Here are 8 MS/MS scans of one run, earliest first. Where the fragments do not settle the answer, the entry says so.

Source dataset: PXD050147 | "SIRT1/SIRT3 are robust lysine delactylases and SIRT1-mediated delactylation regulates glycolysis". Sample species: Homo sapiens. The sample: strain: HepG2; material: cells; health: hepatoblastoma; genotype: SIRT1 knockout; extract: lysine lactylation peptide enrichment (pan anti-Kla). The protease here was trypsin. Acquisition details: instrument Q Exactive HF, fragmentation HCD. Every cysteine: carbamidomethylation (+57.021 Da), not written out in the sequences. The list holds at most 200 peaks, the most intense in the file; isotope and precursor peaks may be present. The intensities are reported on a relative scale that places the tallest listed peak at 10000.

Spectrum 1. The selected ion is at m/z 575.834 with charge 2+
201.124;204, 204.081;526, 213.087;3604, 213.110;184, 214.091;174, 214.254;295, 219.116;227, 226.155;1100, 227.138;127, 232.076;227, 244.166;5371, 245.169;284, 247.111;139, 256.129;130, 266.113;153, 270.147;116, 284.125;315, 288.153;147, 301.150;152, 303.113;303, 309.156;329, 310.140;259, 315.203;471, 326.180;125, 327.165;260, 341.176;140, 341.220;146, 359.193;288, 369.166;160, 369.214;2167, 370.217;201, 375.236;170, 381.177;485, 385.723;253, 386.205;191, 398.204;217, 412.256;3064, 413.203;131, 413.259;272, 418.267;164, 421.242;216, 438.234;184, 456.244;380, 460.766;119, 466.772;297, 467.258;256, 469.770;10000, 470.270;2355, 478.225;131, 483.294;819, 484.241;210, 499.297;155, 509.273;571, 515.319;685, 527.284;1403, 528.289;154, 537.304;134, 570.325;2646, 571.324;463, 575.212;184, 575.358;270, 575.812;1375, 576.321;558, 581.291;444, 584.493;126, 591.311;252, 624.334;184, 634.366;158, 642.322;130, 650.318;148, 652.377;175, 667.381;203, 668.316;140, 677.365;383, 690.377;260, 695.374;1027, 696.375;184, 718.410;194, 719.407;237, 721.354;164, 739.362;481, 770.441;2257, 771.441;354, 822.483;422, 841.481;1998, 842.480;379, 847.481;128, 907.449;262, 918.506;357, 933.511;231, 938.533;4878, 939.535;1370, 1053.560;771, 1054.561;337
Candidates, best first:
1. SIQGIHPAKK[+72.0211] (confidence 0.30)
2. SIQGIHPAK[+72.0211]K (confidence 0.10)
Fragment ions, taking the likeliest candidate: 418.267 -> y3 | 515.319 -> y4 | 652.377 -> y5 | 822.483 -> y7 | 201.124 -> b2 | 386.205 -> b4 | 499.297 -> b5 | 466.772 -> b9^2 | 933.511 -> y8-17 | 467.258 -> y8-17^2

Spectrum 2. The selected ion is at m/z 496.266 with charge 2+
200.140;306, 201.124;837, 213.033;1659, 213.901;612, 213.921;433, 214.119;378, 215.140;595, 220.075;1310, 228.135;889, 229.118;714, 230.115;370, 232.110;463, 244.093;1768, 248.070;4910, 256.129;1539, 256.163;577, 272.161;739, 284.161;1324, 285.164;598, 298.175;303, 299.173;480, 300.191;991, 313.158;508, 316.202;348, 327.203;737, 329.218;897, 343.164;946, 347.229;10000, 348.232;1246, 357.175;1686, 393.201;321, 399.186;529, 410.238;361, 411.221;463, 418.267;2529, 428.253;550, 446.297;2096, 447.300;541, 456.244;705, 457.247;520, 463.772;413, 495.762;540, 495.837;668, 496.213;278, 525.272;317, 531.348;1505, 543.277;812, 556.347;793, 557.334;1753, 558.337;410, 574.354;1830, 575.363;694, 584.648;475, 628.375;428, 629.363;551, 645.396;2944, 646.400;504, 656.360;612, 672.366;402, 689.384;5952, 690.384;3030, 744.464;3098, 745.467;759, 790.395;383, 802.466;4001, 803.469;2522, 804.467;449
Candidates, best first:
1. SCVNLAK[+72.0211]K (confidence 0.85)
Fragment ions: 347.229 -> y2 | 418.267 -> y3 | 531.348 -> y4 | 645.396 -> y5 | 744.464 -> y6 | 248.070 -> b2 | 329.218 -> y2-18 | 220.075 -> a2 | 299.173 -> NLA internal | 327.203 -> VNL internal | 348.232 -> y2 13C | 646.400 -> y5 13C | 745.467 -> y6 13C

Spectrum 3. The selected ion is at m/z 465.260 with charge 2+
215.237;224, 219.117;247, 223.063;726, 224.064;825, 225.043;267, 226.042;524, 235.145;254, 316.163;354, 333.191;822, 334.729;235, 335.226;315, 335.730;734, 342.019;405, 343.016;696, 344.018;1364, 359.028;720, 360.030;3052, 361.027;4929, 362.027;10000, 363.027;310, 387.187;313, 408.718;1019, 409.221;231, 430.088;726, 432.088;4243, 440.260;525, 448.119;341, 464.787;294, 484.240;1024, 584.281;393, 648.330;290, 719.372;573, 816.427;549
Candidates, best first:
1. LPAK[+72.0211]DWK (confidence 0.40)
Fragment ions: 333.191 -> y2 | 648.330 -> y4 | 719.372 -> y5 | 816.427 -> y6 | 408.718 -> y6^2 | 316.163 -> y2-17 | 409.221 -> y6^2 13C

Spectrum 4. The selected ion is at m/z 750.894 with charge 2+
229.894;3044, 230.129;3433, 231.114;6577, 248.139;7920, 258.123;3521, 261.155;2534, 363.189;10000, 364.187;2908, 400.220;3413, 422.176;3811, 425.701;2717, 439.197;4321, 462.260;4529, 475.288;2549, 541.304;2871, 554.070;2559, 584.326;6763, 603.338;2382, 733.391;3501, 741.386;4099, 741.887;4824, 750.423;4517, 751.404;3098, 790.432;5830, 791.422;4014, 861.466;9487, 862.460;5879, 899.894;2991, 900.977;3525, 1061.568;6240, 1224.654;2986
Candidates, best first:
1. QFYK[+72.0211]ASQLVSEK with an M+1 precursor (confidence 0.90)
Fragment ions: 363.189 -> y3 | 462.260 -> y4 | 790.432 -> y7 | 861.466 -> y8 | 1061.568 -> y9 | 1224.654 -> y10 | 439.197 -> b3 | 258.123 -> b2-18 | 422.176 -> b3-17 | 248.139 -> a2 | 741.386 -> parent-18^2 | 741.887 -> parent-17^2 | 364.187 -> YK[+72.0211] internal | 400.220 -> ASQL internal

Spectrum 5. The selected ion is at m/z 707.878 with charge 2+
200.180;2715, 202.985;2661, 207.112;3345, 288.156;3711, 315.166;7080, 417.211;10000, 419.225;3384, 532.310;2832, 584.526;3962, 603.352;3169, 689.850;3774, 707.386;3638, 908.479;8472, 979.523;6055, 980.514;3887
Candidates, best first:
1. FSK[+72.0211]AGFTALNASK with an M+1 precursor (confidence 0.40)
Fragment ions: 419.225 -> y4 | 532.310 -> y5 | 603.352 -> y6 | 908.479 -> y9 | 979.523 -> y10 | 288.156 -> y3-17 | 417.211 -> b3-18 | 207.112 -> a2

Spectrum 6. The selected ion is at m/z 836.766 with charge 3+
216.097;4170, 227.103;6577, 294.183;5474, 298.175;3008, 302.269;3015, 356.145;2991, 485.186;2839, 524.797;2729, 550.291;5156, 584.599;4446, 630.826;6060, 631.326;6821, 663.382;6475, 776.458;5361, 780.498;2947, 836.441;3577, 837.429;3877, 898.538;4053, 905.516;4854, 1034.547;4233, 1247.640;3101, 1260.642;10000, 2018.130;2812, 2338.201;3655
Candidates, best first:
1. NTYNKPK[+72.0211]LSEPEEELLQQFK with an M+1 precursor (confidence 0.25)
2. NTYNK[+72.0211]PKLSEPEEELLQQFK with an M+1 precursor (confidence 0.15)
Fragment ions, taking the likeliest candidate: 294.183 -> y2 | 550.291 -> y4 | 663.382 -> y5 | 776.458 -> y6 | 905.516 -> y7 | 1034.547 -> y8 | 1260.642 -> y10 | 630.826 -> y10^2 | 216.097 -> b2 | 1247.640 -> b10 | 227.103 -> EP internal | 298.175 -> PK[+72.0211] internal | 356.145 -> EPE internal | 485.186 -> EPEE internal | 631.326 -> y10^2 13C

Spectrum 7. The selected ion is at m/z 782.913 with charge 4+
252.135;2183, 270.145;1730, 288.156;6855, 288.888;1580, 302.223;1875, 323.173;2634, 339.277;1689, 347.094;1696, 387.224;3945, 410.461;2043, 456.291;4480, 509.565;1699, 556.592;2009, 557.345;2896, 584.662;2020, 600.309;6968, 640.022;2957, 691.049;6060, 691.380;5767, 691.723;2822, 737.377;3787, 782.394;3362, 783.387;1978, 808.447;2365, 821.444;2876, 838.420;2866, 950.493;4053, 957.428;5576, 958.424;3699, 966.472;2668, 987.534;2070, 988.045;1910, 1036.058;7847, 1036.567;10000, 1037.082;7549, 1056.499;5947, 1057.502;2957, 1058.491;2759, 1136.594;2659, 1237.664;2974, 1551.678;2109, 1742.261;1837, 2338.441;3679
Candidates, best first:
1. GVHCVM[+15.9949]SLGVPGPATLAK[+72.0211]ALLQTHPEAQR with an M+2 precursor (confidence 0.40)
Fragment ions: 252.135 -> y4^2 | 600.309 -> y5 | 737.377 -> y6 | 838.420 -> y7 | 966.472 -> y8 | 987.534 -> y18^2 | 1036.058 -> y19^2 | 691.049 -> y19^3 | 957.428 -> b9 | 1056.499 -> b10 | 1136.594 -> b22-17^2 | 270.145 -> PAT internal | 323.173 -> PGPA internal | 691.380 -> y19^3 13C | 958.424 -> b9 13C | 1036.567 -> y19^2 13C | 1057.502 -> b10 13C

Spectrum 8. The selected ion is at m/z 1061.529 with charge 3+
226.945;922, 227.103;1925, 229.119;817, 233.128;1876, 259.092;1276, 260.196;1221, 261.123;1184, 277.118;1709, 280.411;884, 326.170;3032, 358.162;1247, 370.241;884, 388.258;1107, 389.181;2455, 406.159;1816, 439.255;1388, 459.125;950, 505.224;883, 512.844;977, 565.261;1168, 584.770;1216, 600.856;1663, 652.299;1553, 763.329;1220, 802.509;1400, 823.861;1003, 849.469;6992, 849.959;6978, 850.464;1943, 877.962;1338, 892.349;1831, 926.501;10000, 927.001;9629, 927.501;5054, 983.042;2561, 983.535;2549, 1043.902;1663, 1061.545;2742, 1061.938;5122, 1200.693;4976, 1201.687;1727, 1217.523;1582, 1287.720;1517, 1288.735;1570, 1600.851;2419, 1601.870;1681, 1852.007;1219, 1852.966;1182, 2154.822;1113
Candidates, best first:
1. FEEVEEEPEVIPGPPSESPGMLTK[+72.0211]LQIK with an M+1 precursor (confidence 0.90)
Fragment ions: 260.196 -> y2 | 388.258 -> y3 | 802.509 -> y6 | 1200.693 -> y10 | 600.856 -> y10^2 | 1287.720 -> y11 | 1600.851 -> y14 | 849.469 -> y15^2 | 877.962 -> y16^2 | 1852.007 -> y17 | 926.501 -> y17^2 | 983.042 -> y18^2 | 277.118 -> b2 | 406.159 -> b3 | 505.224 -> b4 | 763.329 -> b6 | 892.349 -> b7 | 1217.523 -> b10 | 227.103 -> EP internal | 229.119 -> EV internal | 259.092 -> EE internal | 326.170 -> PEV internal | 358.162 -> EEV internal | 439.255 -> PEVI internal | 565.261 -> PGPPSE internal | 927.001 -> y17^2 13C | 927.501 -> y17^2 13C2 | 1201.687 -> y10 13C